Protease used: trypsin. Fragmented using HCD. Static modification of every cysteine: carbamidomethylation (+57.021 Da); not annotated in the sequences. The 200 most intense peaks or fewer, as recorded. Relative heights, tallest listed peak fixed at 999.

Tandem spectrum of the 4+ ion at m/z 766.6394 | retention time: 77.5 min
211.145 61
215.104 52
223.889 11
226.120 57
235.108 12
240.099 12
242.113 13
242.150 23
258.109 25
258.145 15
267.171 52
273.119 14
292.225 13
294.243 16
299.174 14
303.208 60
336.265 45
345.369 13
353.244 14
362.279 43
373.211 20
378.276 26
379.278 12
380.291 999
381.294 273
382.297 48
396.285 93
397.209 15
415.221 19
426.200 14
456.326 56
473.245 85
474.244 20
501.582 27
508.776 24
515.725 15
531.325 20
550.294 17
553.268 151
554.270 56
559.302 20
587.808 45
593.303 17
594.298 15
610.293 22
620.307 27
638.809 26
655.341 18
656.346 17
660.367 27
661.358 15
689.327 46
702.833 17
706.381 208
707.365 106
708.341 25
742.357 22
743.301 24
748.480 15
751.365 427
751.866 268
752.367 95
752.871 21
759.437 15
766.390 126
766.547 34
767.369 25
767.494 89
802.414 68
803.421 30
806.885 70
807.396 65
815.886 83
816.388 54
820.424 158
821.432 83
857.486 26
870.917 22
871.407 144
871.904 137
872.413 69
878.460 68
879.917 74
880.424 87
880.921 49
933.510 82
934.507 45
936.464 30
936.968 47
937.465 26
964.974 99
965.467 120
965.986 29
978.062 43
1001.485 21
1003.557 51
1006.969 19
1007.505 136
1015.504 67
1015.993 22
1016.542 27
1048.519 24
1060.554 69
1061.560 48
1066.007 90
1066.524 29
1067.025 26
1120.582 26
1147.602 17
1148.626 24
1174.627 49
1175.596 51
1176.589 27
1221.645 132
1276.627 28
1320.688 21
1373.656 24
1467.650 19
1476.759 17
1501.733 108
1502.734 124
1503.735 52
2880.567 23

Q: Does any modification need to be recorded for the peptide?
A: No reportable modification.

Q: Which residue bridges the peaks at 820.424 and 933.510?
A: The gap comes to 113.086. The residue that fits is leucine or isoleucine (L/I), residue mass 113.084.

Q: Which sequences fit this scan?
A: PLFDFSLITTGIQEPQTDETRNSPTQK
Confidence: almost certain

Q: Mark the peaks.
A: 751.365 -> y13^2 | 751.866 -> y13^2 M+1 | 820.424 -> b7 | 871.407 -> y15-NH3^2 | 871.904 -> y15-NH3^2 M+1 | 1502.734 -> y13 M+1 | 965.467 -> y17^2 M+1 | 1501.733 -> y13 | 964.974 -> y17^2 | 752.367 -> y13^2 M+2 | 1066.007 -> y19^2 | 880.424 -> y15^2 M+1 | 473.245 -> b4 | 821.432 -> b7 M+1 | 815.886 -> y14^2 | 933.510 -> b8 | 879.917 -> y15^2 | 806.885 -> y14-H2O^2 | 1060.554 -> y9 | 872.413 -> y15-NH3^2 M+2 | 802.414 -> b7-H2O | 1015.504 -> y18^2 | 211.145 -> b2 | 816.388 -> y14^2 M+1 | 1503.735 -> y13 M+2 | 880.921 -> y15^2 M+2 | 1174.627 -> b11-H2O | 1061.560 -> y9 M+1 | 936.968 -> y16^2 M+1 | 689.327 -> b6-H2O | 934.507 -> b8 M+1 | 803.421 -> b7-H2O M+1 | 936.464 -> y16^2 | 1276.627 -> y11 | 620.307 -> b5 | 1016.542 -> b9-H2O | 638.809 -> y11^2 | 937.465 -> y16^2 M+2 | 870.917 -> y15-H2O^2 | 742.357 -> y13-H2O^2 | 752.871 -> y13^2 M+3 | 373.211 -> internal-ITTG | 474.244 -> b4 M+1 | 1006.969 -> y18-NH3^2 | 702.833 -> y12^2 | 258.145 -> y2-NH3 | 299.174 -> internal-GIQ

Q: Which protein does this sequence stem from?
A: Zinc finger protein 106 (ZNF106, Q9H2Y7), residues 378 to 404.

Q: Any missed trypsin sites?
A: It contains 1, located after R21.

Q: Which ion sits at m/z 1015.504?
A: The peak at m/z 1015.504 comes from y18^2, that is, the last 18 residues (TGIQEPQTDETRNSPTQK), charge 2+.